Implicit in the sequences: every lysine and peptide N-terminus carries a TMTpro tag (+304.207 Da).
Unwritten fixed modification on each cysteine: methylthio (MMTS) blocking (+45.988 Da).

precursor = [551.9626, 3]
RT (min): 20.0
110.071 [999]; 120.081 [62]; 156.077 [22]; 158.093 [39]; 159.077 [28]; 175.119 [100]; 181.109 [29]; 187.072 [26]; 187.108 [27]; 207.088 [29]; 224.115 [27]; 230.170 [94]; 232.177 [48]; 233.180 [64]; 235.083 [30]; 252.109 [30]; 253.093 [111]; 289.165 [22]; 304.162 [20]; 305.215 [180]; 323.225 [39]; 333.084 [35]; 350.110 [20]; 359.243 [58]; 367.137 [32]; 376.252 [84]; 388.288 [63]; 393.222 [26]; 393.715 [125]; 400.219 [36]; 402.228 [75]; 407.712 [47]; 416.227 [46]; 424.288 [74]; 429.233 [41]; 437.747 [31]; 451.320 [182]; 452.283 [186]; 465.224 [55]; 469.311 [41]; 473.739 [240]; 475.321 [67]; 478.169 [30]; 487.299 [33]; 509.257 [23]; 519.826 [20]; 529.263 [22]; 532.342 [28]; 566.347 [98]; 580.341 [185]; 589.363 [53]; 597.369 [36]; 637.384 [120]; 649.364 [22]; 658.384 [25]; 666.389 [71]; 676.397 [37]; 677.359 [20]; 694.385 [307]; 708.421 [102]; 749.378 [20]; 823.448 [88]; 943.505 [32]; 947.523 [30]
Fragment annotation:
451.320,y1+ +K
566.347,y2+ +D
637.384,y3+ +A
708.421,y4+ +A
823.448,y5+ +D
452.283,b1+ +F
580.341,b2+ +Q
694.385,b3+ +N
416.227,b4++ +H
473.739,b5++ +D
509.257,b6++ +A
529.263,y7-NH3++
677.359,b3-NH3+
407.712,b4-NH3++
465.224,b5-NH3++
424.288,a1+
666.389,a3+
159.077,internal DA-CO
187.072,internal DA
224.115,internal NH-CO
252.109,internal NH
253.093,internal HD
367.137,internal NHD
110.071,Imm-H
120.081,Imm-F
305.215,tag ion
Peptide: FQNHDAADK, near certain, 99%
Modifications: only the fixed ones
Calculated monoisotopic mass: 1652.8768 Da
Share of listed intensity explained: 67%
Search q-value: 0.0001
Taxon: Homo sapiens
Neutral mass: 1652.866 Da
Stretches of unproven order: none

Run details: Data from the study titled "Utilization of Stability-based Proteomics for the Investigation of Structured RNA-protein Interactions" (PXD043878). Organism: Homo sapiens. Experimental condition: strain: LNCaP; material: nuclear lysate. Protease used: trypsin. Mass spectrometer Orbitrap Exploris 480, fragmentation HCD.